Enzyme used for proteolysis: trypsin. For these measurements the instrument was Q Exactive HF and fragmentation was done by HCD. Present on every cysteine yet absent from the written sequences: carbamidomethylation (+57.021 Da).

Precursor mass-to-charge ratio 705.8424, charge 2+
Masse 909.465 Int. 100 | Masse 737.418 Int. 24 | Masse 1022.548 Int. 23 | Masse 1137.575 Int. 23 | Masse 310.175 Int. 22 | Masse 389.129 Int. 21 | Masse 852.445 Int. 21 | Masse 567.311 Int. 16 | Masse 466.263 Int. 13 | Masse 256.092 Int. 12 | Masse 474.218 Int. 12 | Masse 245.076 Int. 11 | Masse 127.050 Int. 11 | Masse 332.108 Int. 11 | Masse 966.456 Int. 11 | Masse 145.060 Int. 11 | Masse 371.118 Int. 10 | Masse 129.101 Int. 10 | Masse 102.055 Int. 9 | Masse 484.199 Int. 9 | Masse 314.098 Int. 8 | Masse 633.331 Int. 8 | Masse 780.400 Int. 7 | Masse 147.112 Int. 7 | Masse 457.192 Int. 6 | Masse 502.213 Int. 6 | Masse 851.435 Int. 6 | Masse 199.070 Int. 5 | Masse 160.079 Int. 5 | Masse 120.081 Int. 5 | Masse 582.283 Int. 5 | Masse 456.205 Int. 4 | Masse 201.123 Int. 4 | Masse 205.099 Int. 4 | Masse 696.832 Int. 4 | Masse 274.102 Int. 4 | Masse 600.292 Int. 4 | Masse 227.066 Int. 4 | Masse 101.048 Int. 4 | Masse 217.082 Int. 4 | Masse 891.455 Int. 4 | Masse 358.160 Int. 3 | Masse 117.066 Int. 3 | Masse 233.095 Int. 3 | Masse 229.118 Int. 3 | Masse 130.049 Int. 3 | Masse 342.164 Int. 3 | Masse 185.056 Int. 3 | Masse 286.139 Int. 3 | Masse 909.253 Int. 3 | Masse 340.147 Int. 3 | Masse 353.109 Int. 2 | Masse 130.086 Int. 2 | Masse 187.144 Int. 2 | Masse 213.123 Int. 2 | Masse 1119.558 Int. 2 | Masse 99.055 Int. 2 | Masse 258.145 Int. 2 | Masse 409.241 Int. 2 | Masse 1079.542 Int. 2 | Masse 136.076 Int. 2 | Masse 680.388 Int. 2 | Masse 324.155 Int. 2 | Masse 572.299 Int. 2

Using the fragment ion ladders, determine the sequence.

The precursor ion at m/z 705.8424 carries charge 2+, so its neutral mass is 1409.670 Da.

y ladder (C-terminus first), start = water + proton (19.018):
y1 147.112: +128.094 = K
y2 310.175: +163.063 = Y
y3 409.241: +99.066 = V
y4 466.263: +57.022 = G
y5 567.311: +101.048 = T
y6 680.388: +113.077 = L/I
y7 737.418: +57.030 = G
y8 852.445: +115.027 = maybe D
y9 909.465: +57.020 = G
y10 1022.548: +113.083 = L/I
y11 1137.575: +115.027 = D
Last y ion to whole peptide (MH+): 273.10 = possibly C(+57.02) + L/I, or S + W

b fragments, read from the N-terminus, starting with one proton (1.007):
b2 145.060: +144.053 = possibly G + S
b3 274.102: +129.042 = E
b4 389.129: +115.027 = D
b5 502.213: +113.084 = L/I

So far the sequence reads [gap 144.053]EDLG[gap 115.027]GLTGVYK, with masses in place of the unread parts. I and L are not distinguished.

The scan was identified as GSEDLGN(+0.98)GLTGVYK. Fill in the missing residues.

GS weighs 144.053, for the gap of 144.053.
N(+0.98) weighs 115.027, for the gap of 115.027.
Peptide mass: 1409.667 Da (calculated).

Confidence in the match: 0.99
Peak labels: 102.055 Imm-E | 117.066 a2 | 127.050 b2-H2O | 129.101 y1-H2O | 130.086 y1-NH3 | 136.076 Imm-Y | 145.060 b2 | 147.112 y1 | 199.070 internal-SE-H2O | 201.123 internal-DL-CO | 217.082 internal-SE | 227.066 internal-ED-H2O | 229.118 internal-DL | 245.076 internal-ED | 256.092 b3-H2O | 258.145 internal-TGV | 274.102 b3 | 286.139 internal-DLG | 310.175 y2 | 314.098 internal-SED-H2O | 332.108 internal-SED | 340.147 internal-EDL-H2O | 358.160 internal-EDL | 371.118 b4-H2O | 389.129 b4 | 409.241 y3 | 466.263 y4 | 474.218 a5 | 484.199 b5-H2O | 502.213 b5 | 567.311 y5 | 680.388 y6 | 696.832 precursor-H2O++ | 737.418 y7 | 852.445 y8 | 891.455 y9-H2O | 909.465 y9 | 1022.548 y10 | 1119.558 y11-H2O | 1137.575 y11